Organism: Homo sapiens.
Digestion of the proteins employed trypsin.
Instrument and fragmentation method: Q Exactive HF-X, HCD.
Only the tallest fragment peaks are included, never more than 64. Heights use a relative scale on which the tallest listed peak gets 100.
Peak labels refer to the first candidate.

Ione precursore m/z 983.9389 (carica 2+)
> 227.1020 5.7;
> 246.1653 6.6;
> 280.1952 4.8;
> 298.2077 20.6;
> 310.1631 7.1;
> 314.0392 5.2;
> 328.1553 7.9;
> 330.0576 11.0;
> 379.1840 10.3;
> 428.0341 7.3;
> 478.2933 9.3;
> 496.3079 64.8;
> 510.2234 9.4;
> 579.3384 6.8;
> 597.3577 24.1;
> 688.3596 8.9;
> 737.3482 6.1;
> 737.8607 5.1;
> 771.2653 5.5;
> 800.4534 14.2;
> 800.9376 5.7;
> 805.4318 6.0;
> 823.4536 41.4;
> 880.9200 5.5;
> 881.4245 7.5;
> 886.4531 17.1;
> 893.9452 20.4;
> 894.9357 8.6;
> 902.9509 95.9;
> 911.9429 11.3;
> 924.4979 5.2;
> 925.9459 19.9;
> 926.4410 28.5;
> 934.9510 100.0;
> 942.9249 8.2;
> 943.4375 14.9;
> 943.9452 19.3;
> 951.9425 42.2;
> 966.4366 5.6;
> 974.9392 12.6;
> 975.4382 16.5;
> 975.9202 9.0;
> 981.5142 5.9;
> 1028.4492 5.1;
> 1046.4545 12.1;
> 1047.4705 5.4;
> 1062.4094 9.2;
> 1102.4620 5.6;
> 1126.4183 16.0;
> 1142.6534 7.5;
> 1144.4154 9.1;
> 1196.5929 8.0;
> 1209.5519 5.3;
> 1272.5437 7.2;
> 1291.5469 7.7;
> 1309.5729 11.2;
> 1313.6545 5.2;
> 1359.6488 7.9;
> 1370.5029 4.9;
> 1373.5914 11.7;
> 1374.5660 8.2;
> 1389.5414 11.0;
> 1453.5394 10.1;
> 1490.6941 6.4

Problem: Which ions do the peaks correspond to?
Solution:
298.21  y2
496.31  y4
597.36  y5
823.45  y7
924.50  y8
981.51  y9
1196.59  y11
1359.65  y12
1490.69  y13
310.16  b2
771.27  b5
1144.42  b9
1370.50  b11
280.20  y2-H2O
478.29  y4-H2O
579.34  y5-H2O
805.43  y7-H2O
737.35  y13-NH3++
246.17  b2-CH4SO
379.18  b3-H3PO4
510.22  b4-H3PO4
1046.45  b9-H3PO4
1126.42  b9-H2O
1272.54  b11-H3PO4
1373.59  b12-H3PO4
1453.54  b12-H2O
934.95  prec-H3PO4++
951.94  prec-CH4SO++
974.94  prec-H2O++
975.44  prec-NH3++
227.10  int. PE

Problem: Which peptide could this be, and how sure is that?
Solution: R[Label:13C(6)]M[Oxidation]S[Phospho]MYSQGTPETPTFK[Label:2H(4)], probability 0.98

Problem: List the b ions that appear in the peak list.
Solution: b2, b5, b9 and b11.

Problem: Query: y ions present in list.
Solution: y2, y4, y5, y7, y8, y9, y11, y12 and y13.

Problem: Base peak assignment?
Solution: At m/z 934.9510: prec-H3PO4++, corresponding to the whole peptide after loss of phosphoric acid.

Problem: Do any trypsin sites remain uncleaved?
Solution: Missed sites: 0.